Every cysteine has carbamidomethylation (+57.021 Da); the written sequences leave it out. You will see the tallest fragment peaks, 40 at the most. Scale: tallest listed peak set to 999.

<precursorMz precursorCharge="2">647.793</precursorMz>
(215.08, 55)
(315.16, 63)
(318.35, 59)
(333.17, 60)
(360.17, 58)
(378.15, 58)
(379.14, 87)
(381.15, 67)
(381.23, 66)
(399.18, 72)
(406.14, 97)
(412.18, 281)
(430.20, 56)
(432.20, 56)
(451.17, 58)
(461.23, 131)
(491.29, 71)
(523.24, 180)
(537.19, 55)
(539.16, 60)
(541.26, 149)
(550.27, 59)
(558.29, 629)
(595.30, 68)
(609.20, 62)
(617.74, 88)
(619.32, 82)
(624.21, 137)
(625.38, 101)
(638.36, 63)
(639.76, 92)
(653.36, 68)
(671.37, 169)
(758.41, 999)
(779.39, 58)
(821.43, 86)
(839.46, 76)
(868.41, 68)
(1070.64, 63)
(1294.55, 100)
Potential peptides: {"[Gln->pyro-Glu]-QMYMSLPQGEK": "secure"}
Molecular formula: C56H87N13O18S2
Monoisotopic mass: 1293.5733 Da
Share of listed intensity explained: 60%
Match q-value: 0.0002
Measured neutral mass: 1293.571 Da
Fragment ions: {"333.17": "y3", "461.23": "y4", "558.29": "y5", "671.37": "y6", "758.41": "y7", "406.14": "b3", "537.19": "b4", "624.21": "b5", "315.16": "y3-18", "541.26": "y5-17", "653.36": "y6-18", "215.08": "a2", "378.15": "a3", "412.18": "internal PQGE"}

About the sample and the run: Organism: Mus musculus. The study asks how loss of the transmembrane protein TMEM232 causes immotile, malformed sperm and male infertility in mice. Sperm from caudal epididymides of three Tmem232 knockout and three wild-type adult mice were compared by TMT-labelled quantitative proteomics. Conditions of this sample: material: sperm from caudal epididymis; time: 8 weeks old; multiplexed genotypes: Tmem232 knockout and wild type. The protease here was trypsin. Run on timsTOF Pro. Fragment m/z values are singly charged equivalents where a charge could be assigned, and as recorded otherwise.